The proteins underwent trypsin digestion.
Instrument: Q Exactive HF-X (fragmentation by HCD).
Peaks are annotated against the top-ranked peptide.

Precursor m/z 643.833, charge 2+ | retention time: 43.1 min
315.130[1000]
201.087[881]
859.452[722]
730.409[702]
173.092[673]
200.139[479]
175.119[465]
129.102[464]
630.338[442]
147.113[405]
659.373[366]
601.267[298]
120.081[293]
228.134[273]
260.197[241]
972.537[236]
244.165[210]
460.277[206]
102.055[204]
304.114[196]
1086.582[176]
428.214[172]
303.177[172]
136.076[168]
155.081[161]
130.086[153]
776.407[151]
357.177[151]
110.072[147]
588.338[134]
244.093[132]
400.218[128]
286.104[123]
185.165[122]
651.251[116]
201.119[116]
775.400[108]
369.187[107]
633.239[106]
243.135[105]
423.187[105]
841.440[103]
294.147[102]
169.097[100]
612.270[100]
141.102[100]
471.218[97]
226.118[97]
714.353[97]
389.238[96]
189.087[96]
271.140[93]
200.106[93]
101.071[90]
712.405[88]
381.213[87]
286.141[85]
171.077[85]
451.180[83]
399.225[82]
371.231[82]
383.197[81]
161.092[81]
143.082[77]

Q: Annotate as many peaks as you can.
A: y1 +K 147.113, y2 +L 260.197, y3 +Q[Deamidated] 389.238, y4 +A 460.277, y5 +Q 588.338, y6 +A 659.373, y7 +A 730.409, y8 +E 859.452, y9 +L 972.537, y10 +N 1086.582, b2 +AE 201.087, b3 +N 315.130, b4 +L 428.214, y1-18 129.102, y1-17 130.086, y3-18 371.231, y8-18 841.440, a2 173.092, a4 400.218, internal AA 143.082, internal NL-28 200.139, internal NL 228.134, internal LE 243.135, internal EN 244.093, internal AAQ 271.140, internal ENL 357.177, Q immonium 101.071, E immonium 102.055

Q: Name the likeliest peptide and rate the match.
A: AENLEAAQAQ[Deamidated]LK 0.99

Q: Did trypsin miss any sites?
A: No site was missed.

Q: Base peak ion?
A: It is b3 at m/z 315.130: the first 3 residues (AEN), charge 1+.